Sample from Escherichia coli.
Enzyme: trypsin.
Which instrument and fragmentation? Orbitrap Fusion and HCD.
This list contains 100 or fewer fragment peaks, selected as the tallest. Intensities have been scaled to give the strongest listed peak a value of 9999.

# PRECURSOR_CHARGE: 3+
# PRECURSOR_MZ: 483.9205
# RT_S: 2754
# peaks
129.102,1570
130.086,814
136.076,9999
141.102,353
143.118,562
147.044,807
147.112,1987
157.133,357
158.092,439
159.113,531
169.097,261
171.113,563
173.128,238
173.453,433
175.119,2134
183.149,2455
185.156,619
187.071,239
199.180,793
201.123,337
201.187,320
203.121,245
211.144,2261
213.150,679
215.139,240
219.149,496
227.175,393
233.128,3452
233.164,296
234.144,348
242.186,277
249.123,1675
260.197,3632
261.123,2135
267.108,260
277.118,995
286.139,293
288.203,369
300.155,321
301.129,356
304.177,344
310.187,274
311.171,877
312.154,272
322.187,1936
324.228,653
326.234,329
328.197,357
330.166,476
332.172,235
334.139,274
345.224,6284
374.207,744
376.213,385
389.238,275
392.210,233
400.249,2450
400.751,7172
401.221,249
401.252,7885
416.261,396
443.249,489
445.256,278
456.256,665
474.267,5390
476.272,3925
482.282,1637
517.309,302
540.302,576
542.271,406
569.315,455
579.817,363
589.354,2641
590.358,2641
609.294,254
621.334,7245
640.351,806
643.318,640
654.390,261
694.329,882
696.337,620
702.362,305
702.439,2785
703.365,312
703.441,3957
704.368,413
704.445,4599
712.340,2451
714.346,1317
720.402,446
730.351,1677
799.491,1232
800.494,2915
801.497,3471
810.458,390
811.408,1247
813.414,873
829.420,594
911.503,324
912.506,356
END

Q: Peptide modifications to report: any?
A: None.

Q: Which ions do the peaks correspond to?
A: y1 +R 175.119; y2 +I 288.203; y3 +G 345.224; y4 +E 474.267; y5 +F 621.334; y5(2+) 311.171; y6 +V 720.402; b3 +ALH 322.187; b5 +YG 542.271; b6 +T 643.318; b7 +S 730.351; b8 +V 829.420; y1-NH3 158.092; y3-NH3 328.197; y4-H2O 456.256; b3-H2O 304.177; b7-H2O 712.340; b8-H2O 811.408; a2 157.133; int(EGI) 300.155; int(FEG) 334.139; imm. Y 136.076

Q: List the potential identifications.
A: ALHYGTSVFEGIR
Probability correct: 99%

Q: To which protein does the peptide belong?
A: Branched-chain-amino-acid aminotransferase (ilvE, P0AB82), residues 29 to 41.

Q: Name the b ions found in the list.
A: b3, b5, b6, b7 and b8.

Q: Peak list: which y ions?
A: y1, y2, y3, y4, y5 and y6.